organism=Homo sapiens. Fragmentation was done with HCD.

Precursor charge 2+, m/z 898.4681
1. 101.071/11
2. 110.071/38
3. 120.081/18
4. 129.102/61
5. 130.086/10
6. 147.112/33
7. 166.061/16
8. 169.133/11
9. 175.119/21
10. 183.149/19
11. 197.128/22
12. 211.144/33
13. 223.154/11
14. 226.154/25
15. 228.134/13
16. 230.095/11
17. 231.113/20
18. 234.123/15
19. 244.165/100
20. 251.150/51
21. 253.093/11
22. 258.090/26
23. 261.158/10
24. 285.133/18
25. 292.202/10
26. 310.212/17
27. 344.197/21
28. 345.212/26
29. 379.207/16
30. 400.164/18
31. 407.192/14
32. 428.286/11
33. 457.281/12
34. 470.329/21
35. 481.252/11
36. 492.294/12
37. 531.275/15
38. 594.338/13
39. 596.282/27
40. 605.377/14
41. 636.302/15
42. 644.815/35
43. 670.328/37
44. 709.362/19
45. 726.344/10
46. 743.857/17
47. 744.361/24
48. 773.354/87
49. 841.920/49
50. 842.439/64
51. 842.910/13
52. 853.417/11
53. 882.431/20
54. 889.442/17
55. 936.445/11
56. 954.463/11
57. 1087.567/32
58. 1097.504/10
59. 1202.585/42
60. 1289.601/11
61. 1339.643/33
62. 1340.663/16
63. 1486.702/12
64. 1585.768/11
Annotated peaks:
147.112  y1
244.165  y2
345.212  y3
531.275  y5
1087.567  y11
1202.585  y12
1339.643  y13
670.328  y13^2+
1486.702  y14
743.857  y14^2+
1585.768  y15
841.920  y16^2+
211.144  b2
310.212  b3
457.281  b4
594.338  b5
709.362  b6
853.417  b8
954.463  b9
129.102  y1-18
130.086  y1-17
226.154  y2-18
292.202  b3-18
936.445  b9-18
183.149  a2
169.133  int PV-28
197.128  int PV
253.093  int HN[Deamidated]
285.133  int FH
344.197  int PVF
481.252  int PVFH
596.282  int PVFHN[Deamidated]
110.071  imm. H
120.081  imm. F
744.361  y14^2+ M+1
Putative IDs:
1. IPVFHN[Deamidated]GSTPTLGETPK 0.99
Formula: C81H126N20O26
Mass error: +3.6 ppm
Bonds covered: 12 of 16
From protein: Sodium bicarbonate cotransporter 3 (SLC4A7, Q9Y6M7)
Taxon: Homo sapiens
Measured neutral mass: 1794.922 Da
Order taken from the database: G7-S8, P10-L12, G13-E14